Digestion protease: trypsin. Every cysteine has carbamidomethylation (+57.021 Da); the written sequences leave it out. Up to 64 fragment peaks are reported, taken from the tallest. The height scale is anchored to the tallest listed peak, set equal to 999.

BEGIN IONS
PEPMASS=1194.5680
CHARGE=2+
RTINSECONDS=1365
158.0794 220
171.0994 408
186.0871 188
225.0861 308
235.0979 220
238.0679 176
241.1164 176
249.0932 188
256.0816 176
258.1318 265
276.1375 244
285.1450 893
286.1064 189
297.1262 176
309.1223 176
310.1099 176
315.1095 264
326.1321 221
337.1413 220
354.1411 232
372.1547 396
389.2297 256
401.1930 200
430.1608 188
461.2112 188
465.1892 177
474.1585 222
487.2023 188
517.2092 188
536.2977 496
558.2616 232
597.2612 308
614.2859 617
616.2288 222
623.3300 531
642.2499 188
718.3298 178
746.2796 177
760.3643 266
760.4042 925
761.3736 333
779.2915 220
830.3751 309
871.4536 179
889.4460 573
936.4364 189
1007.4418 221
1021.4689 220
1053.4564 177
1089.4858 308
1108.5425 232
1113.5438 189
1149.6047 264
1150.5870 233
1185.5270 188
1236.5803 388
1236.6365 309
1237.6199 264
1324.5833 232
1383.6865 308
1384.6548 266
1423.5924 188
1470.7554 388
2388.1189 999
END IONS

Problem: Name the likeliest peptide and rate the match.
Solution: AVNASDGMTASFSFLEHSFLEK (0.90)

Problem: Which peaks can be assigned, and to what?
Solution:
2388.1189: precursor
760.4042: y6
285.1450: b3
889.4460: y7
623.3300: y5
536.2977: y4
1470.7554: y12
1236.6365: y10
597.2612: b7-18
1383.6865: y11
1149.6047: y9
1237.6199: y10 isotope
389.2297: y3
354.1411: EHS internal
558.2616: b6
1185.5270: precursor-18^2
871.4536: y7-18

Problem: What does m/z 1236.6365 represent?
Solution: Ion: y10. m/z: 1236.6365. Corresponds to the last 10 residues (SFLEHSFLEK), charge 1+.

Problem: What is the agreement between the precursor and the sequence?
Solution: A theoretical m/z of 1194.5625 puts the error at +4.6 ppm.